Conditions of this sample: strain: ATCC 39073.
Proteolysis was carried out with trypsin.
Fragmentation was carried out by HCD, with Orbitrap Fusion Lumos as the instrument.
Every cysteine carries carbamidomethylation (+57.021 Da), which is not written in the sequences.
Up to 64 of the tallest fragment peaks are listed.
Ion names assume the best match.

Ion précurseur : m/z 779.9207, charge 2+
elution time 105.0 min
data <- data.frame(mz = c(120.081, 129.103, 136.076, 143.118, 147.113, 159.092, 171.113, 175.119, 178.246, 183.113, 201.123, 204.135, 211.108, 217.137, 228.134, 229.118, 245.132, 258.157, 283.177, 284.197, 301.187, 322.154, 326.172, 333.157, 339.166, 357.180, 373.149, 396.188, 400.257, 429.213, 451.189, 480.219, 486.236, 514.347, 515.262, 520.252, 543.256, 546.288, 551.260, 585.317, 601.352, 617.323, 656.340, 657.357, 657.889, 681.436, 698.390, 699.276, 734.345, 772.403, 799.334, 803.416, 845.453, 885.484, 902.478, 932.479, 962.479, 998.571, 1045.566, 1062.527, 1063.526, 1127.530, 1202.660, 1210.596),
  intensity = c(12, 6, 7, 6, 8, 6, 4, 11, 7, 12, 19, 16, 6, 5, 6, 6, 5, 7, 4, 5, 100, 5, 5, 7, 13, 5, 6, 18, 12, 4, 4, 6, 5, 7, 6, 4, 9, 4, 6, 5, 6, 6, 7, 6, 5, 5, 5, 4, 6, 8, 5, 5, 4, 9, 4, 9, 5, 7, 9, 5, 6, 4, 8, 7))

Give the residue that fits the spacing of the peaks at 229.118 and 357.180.
Between the peaks lies a gap of 128.062, matching glutamine (Q), for which the residue mass is 128.059.

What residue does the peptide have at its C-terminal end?
Lysine, written K.

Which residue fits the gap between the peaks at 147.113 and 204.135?
gap=57.022; residue=glycine (G); residue mass=57.021

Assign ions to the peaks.
120.081: imm F, 129.103: y1-H2O, 147.113: y1, 159.092: imm W, 201.123: a2, 204.135: y2, 211.108: b2-H2O, 228.134: int VQ, 229.118: b2, 283.177: y3-H2O, 301.187: y3, 333.157: int QGF, 339.166: b3-H2O, 357.180: b3, 373.149: int DAW, 396.188: b4-H2O, 400.257: y4, 486.236: int LDAW, 543.256: b5-H2O, 656.340: b6-H2O, 657.357: y12-NH3(2+), 772.403: y7, 885.484: y8, 998.571: y9, 1202.660: y11

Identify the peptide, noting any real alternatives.
EVQGFLLDAWVPGK (confident)